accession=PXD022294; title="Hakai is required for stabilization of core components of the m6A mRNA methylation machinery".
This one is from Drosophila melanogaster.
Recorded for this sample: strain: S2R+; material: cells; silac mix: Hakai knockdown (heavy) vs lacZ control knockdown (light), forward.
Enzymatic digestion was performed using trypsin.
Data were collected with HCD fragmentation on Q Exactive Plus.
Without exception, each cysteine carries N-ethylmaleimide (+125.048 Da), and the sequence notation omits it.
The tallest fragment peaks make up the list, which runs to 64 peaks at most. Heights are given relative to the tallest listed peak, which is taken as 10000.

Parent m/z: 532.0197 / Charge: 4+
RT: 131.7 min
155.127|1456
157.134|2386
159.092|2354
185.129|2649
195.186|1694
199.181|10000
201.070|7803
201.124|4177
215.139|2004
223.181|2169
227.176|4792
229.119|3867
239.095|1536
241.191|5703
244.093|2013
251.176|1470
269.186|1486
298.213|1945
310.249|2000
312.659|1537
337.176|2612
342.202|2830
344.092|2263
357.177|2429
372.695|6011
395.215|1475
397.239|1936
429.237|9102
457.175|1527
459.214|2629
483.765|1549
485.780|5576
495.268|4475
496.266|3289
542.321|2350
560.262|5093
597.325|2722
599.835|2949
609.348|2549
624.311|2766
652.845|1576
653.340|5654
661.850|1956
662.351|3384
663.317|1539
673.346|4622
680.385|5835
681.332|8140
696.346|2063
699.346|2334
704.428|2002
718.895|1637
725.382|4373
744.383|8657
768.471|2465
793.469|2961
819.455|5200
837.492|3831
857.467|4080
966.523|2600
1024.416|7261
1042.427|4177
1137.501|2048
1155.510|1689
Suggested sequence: ELRNEGCDLIIALTHM[Oxidation]R
Posterior probability: 99%
Molecular formula: C89H149N27O29S2
Calculated mass: 2124.0456 Da
Error: +1.9 ppm
Share of listed intensity explained: 67%
Bond coverage: 9 of 16
Observed mass: 2124.050 Da
Matched peaks: 157.134 [int(IA-CO)] | 185.129 [int(IA)] | 199.181 [int(LI-CO)] | 201.124 [int(DL-CO)] | 215.139 [a2] | 227.176 [int(LI)] | 229.119 [int(DL)] | 244.093 [int(NE)] | 298.213 [int(IIA)] | 312.659 [b5-H2O++] | 337.176 [y5++] | 342.202 [int(DLI)] | 344.092 [int(CD)] | 372.695 [y6++] | 395.215 [y3-CH4SO] | 397.239 [y7-CH4SO++] | 429.237 [y7++] | 457.175 [int(CDL)] | 459.214 [y3] | 485.780 [y8++] | 495.268 [b4-H2O] | 496.266 [y4-CH4SO] | 542.321 [y9++] | 560.262 [y4] | 599.835 [y10++] | 609.348 [y5-CH4SO] | 624.311 [b5-H2O] | 673.346 [y5] | 680.385 [y6-CH4SO] | 681.332 [b6-H2O] | 699.346 [b6] | 744.383 [y6] | 793.469 [y7-CH4SO] | 857.467 [y7] | 1024.416 [b8-H2O] | 1042.427 [b8] | 1137.501 [b9-H2O] | 1155.510 [b9]